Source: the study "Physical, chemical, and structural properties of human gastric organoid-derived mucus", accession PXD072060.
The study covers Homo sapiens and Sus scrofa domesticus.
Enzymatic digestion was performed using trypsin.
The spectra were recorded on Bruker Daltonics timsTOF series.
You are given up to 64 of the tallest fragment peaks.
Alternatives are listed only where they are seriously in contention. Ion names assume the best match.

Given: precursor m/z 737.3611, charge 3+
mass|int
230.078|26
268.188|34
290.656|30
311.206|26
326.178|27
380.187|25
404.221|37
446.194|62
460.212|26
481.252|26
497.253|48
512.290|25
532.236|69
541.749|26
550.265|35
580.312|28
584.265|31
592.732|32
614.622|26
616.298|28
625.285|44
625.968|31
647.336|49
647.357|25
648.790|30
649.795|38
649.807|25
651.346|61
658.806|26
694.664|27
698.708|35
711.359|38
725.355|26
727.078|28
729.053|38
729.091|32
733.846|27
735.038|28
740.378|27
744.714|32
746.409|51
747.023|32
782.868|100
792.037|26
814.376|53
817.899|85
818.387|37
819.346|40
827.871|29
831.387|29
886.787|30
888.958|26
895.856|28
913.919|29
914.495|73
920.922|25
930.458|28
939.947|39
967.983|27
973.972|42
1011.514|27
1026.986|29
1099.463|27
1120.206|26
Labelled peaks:
404.221  y4
647.336  y7
746.409  y8
914.495  y10
831.387  b10
1011.514  y11-NH3
Sequence: VSAGN[Deamidated]GGSSLSYTNPAVAATSANL (prob. 0.50)